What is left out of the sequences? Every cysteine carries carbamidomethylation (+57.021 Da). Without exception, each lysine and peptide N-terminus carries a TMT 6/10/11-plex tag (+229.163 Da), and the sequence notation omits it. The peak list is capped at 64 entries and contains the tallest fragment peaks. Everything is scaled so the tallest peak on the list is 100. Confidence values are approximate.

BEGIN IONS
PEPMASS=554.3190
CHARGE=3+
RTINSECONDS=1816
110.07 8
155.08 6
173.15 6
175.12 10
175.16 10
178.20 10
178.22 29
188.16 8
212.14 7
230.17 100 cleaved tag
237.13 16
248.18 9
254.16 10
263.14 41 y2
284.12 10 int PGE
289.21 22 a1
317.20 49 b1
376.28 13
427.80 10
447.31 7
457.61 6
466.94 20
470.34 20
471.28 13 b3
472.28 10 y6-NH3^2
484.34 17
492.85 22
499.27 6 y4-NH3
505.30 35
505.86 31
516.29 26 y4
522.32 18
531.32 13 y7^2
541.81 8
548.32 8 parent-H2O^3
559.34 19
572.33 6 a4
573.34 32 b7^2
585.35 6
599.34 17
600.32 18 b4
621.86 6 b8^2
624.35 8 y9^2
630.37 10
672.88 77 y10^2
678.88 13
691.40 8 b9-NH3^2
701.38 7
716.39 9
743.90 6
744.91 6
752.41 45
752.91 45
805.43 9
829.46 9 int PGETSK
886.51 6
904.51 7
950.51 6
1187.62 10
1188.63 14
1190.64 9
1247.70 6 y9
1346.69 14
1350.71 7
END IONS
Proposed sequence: SPGETSKPRPF 0.99
Mods: only the fixed ones; Elemental formula: C69[13C]8H123N17[15N]2O21; Monoisotopic mass: 1659.9350 Da; Explained intensity: 44%; Cleavages seen: 7 of 10; Protein: NSFL1 cofactor p47 (Nsfl1c, Q9CZ44); Organism: Mus musculus; Measured neutral mass: 1659.935 Da; Cleavage: one end was not made by the enzyme

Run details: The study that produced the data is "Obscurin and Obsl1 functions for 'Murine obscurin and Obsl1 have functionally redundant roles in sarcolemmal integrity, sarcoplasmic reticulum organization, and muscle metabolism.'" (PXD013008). The sample is from Mus musculus. Recorded for this sample: run type: fraction series; material: soleus muscle. Enzyme used for proteolysis: trypsin. The peptide ions were fragmented by HCD; the mass spectrometer was LTQ Orbitrap Elite.